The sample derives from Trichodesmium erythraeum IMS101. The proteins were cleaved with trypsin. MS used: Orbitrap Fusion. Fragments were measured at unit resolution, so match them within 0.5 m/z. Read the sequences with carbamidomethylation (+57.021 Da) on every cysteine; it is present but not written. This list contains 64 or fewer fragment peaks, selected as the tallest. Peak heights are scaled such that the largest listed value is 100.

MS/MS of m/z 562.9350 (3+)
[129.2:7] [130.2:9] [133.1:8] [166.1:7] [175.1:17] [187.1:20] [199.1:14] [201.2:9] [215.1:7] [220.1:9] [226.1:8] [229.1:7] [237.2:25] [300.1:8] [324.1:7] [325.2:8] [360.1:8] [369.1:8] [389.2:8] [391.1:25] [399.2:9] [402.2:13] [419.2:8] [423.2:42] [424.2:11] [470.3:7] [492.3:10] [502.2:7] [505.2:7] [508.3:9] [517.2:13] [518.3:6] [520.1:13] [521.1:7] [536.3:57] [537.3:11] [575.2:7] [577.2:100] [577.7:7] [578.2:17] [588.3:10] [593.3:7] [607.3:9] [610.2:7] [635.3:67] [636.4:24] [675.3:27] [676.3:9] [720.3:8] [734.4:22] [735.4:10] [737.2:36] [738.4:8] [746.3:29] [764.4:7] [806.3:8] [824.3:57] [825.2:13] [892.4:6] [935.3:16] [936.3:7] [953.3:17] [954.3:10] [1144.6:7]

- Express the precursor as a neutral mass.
  Multiplying (m/z − 1.00728) by 3 gives a neutral mass of 1685.783 Da.

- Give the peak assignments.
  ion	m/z
y1+	175.1
y3+	391.1
y4+	520.1
y5+	577.2
y6+	737.2
y6++	369.1
y7+	824.3
y8+	953.3
b2+	237.2
b3+	423.2
b4+	536.3
b5+	635.3
b6+	734.4
y4-H2O+	502.2
y6-NH3+	720.3
y7-H2O+	806.3
y8-H2O+	935.3
b10-H2O++	575.2
a4+	508.3
a5+	607.3
b3+ iso1	424.2
b4+ iso1	537.3
b5+ iso1	636.4
b6+ iso1	735.4
y6+ iso1	738.4
y7+ iso1	825.2
y8+ iso1	954.3

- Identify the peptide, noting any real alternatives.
  VHWLVVESCGESER - 99%

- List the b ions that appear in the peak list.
  b2, b3, b4, b5 and b6.